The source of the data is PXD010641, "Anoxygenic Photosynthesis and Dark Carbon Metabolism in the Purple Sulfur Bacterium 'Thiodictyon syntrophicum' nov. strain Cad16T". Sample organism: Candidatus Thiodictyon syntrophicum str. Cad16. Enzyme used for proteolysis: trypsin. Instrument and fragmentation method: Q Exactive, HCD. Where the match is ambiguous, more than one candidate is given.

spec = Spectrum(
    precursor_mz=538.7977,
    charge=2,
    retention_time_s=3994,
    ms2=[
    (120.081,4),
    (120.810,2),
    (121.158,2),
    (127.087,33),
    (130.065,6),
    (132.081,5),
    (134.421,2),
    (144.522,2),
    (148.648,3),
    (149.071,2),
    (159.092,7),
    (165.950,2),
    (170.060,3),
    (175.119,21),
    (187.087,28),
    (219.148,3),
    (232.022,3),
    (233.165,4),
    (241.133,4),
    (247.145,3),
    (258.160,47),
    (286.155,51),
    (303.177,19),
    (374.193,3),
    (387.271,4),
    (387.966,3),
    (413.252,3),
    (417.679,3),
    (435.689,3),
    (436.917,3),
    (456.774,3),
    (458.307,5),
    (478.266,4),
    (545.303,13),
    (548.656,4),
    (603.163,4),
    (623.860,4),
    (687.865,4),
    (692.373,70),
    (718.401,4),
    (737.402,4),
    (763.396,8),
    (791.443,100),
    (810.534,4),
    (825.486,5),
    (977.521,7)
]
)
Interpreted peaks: 175.119 (y1 +R); 303.177 (y2 +Q); 545.303 (y4 +IE); 692.373 (y5 +F); 791.443 (y6 +V); 977.521 (y7 +W); 286.155 (b2 +VW); 258.160 (a2); 219.148 (internal-VF-CO); 247.145 (internal-VF); 120.081 (imm F); 159.092 (imm W)
Peptide call: VWVFIEQR (99%)
Mods: none | Formula: C52H77N13O12 | Calculated monoisotopic mass: 1075.5815 Da | Matched intensity: 66% | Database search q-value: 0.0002 | Protein: Electron transfer flavoprotein subunit alpha (THSYN_13020, A0A2K8U9R0) | Protein positions: 8-15 | Organism: Candidatus Thiodictyon | Order not fixed by the main ion series: I5-E6